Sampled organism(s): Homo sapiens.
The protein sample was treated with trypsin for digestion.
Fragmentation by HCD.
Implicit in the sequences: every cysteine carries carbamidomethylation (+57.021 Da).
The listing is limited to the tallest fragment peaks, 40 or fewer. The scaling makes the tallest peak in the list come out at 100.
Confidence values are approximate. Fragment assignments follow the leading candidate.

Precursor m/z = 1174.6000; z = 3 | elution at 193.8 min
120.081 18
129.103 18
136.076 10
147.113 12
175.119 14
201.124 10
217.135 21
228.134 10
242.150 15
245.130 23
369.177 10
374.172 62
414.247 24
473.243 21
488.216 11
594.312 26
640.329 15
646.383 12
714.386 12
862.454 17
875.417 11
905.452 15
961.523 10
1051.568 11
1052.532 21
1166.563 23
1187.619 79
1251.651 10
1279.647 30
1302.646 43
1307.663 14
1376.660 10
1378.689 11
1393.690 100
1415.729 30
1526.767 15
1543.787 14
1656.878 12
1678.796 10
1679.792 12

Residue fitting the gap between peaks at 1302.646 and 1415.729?
gap=113.083; residue=leucine or isoleucine (L/I); residue mass=113.084

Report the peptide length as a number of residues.
30 residues long.

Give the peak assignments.
| m/z | ion |
|---|---|
| 147.113 | y1+ |
| 646.383 | y5+ |
| 862.454 | y7+ |
| 961.523 | y8+ |
| 1187.619 | y10+ |
| 594.312 | y10++ |
| 1302.646 | y11+ |
| 1415.729 | y12+ |
| 1543.787 | y13+ |
| 1656.878 | y14+ |
| 414.247 | b3+ |
| 905.452 | b8+ |
| 1166.563 | b10+ |
| 1279.647 | b11+ |
| 640.329 | b11++ |
| 1393.690 | b12+ |
| 1526.767 | y13-NH3+ |
| 1376.660 | b12-NH3+ |
| 875.417 | b15-NH3++ |
| 129.103 | a1+ |
| 1251.651 | a11+ |
| 201.124 | VT internal |
| 217.135 | PF-CO internal |
| 228.134 | NL internal |
| 242.150 | LQ internal |
| 245.130 | PF internal |
| 374.172 | PFE internal |
| 473.243 | PFEV internal |
| 488.216 | NPFE internal |
| 714.386 | PFEVLQ internal |
| 120.081 | F immonium |
| 136.076 | Y immonium |

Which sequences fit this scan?
[Carbamyl]-LTRPGSSYFNLNPFEVLQIDPEVTDEEIKK - 99%